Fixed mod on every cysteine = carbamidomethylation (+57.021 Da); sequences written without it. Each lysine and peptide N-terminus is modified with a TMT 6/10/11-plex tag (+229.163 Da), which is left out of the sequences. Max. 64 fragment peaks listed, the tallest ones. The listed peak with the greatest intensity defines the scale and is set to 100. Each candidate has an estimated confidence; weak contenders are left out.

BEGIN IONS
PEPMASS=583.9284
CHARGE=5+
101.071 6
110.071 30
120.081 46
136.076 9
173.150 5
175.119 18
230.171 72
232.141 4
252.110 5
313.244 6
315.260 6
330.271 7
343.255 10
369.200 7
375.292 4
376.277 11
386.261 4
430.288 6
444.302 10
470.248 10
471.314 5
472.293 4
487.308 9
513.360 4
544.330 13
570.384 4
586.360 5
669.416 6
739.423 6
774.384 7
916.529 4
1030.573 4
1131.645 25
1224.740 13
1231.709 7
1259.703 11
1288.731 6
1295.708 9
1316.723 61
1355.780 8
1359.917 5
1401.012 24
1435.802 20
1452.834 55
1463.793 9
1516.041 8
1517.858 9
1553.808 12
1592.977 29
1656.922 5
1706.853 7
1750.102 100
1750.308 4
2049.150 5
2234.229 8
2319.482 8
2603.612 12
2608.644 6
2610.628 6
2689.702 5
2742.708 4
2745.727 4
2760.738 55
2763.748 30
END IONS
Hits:
  ISGGN[+0.9840]DKQGFPMKQGVLTHGR (95%)
Chemical formula: C119[13C]12H214N33[15N]3O36S; Error: +0.0 ppm; Explained intensity: 53%; Bond coverage: 18 of 20; Measured neutral mass: 2914.606 Da; Order not shown by the fragments: N5-D6, V16-L17
Peak labels: y1 at 175.119, y2 at 232.141, y3 at 369.200, y4 at 470.248, y7 at 739.423, y9 at 1224.740, y10 at 1355.780, y11 at 1452.834, y13 at 1656.922, b1 at 343.255, b2 at 430.288, b3 at 487.308, b4 at 544.330, b6 at 774.384, b7 at 1131.645, b8 at 1259.703, b9 at 1316.723, b10 at 1463.793, b13 at 2049.150, b15 at 2234.229, y11-NH3 at 1435.802, a1 at 315.260, a8 at 1231.709, a9 at 1288.731, internal-PMK at 586.360, Q immonium at 101.071, H immonium at 110.071, F immonium at 120.081, tag ion at 230.171

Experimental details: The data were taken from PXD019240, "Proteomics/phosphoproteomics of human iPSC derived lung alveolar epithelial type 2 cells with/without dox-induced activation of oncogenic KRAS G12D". Biological source: Homo sapiens. Protease: trypsin. The spectra were recorded on Q Exactive HF-X. These are deconvoluted peaks, so an ion of higher charge, the precursor included, can appear at its 1+ m/z.